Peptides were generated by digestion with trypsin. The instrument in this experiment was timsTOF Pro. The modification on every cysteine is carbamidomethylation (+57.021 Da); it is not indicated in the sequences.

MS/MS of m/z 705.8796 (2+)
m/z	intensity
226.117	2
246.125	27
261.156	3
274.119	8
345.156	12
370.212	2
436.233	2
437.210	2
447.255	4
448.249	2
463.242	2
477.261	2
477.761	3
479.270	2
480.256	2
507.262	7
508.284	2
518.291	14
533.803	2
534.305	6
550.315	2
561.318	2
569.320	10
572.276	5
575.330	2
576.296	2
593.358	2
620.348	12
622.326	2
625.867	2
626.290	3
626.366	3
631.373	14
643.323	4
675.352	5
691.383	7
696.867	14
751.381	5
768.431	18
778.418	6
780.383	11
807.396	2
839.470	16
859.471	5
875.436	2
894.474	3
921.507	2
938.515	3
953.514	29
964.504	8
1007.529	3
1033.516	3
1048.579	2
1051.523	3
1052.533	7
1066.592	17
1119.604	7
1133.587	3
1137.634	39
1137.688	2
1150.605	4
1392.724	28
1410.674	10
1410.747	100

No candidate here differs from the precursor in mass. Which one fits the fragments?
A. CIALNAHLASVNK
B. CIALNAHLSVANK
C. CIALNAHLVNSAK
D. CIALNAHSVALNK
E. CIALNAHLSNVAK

A fits best. For the b and y ions, the match counts are 21 for A, 18 for B, 16 for C, 17 for D and 16 for E.

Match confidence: confident
Fragment assignments: 246.125: a2 | 261.156: y2 | 274.119: b2 | 345.156: b3 | 447.255: y4 | 477.261: y9^2 | 477.761: y9^2 isotope | 518.291: y5 | 533.803: y10^2 | 569.320: y11^2 | 572.276: b5 | 625.867: y12^2 | 626.290: b6-17 | 631.373: y6 | 643.323: b6 | 696.867: precursor-18^2 | 768.431: y7 | 780.383: b7 | 839.470: y8 | 953.514: y9 | 964.504: b9 | 1033.516: b10-18 | 1048.579: y10-18 | 1051.523: b10 | 1066.592: y10 | 1133.587: b11-17 | 1137.634: y11 | 1150.605: b11 | 1410.747: precursor